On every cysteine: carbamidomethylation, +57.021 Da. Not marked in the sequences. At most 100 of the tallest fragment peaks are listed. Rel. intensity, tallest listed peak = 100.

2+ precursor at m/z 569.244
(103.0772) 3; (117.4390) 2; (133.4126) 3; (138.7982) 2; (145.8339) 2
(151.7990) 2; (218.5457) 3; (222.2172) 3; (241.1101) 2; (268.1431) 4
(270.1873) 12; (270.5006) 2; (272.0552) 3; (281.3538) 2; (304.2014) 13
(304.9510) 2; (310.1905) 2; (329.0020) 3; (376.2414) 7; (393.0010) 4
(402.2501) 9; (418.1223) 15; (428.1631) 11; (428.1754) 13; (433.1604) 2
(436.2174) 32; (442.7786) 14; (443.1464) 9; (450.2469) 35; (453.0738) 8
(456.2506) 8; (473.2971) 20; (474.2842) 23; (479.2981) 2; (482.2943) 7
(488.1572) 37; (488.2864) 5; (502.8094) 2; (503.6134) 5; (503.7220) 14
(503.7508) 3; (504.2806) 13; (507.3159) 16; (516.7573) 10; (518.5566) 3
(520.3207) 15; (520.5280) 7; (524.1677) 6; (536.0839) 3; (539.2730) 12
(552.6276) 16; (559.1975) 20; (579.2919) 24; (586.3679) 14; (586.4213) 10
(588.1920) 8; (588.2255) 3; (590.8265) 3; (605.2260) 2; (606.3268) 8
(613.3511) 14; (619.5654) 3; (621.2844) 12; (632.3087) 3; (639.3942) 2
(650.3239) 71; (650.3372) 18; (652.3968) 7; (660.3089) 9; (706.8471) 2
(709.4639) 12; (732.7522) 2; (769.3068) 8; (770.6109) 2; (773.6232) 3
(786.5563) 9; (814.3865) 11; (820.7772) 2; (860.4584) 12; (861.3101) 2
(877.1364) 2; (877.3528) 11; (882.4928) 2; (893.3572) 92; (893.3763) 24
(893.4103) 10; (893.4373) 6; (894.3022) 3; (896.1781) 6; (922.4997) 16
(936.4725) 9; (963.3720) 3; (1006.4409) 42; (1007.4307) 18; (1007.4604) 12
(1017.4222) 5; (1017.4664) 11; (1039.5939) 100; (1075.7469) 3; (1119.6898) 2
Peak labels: 893.3572 is y6, 650.3239 is y5, 1006.4409 is y7, 488.1572 is b3, 450.2469 is y3, 579.2919 is y4, 559.1975 is b4, 503.7220 is y7++, 963.3720 is b7, 632.3087 is y5-H2O
First choice: MLY[Phospho]AEFQR
Est. probability: 99%
Mods: phosphorylation on Y3 | Share of listed intensity explained: 30% | Cleavages seen: 6 of 7 | Protein: Single-strand DNA endonuclease ASTE1 (ASTE1, Q2TB18) | Residues: 516-523 | Order taken from the database: F6-Q7

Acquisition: The origin of the sample is Homo sapiens. The sample: strain: HEK293T; material: cell lysate; extract: TiO2 phosphopeptide enrichment. Enzymatic digestion was performed using trypsin.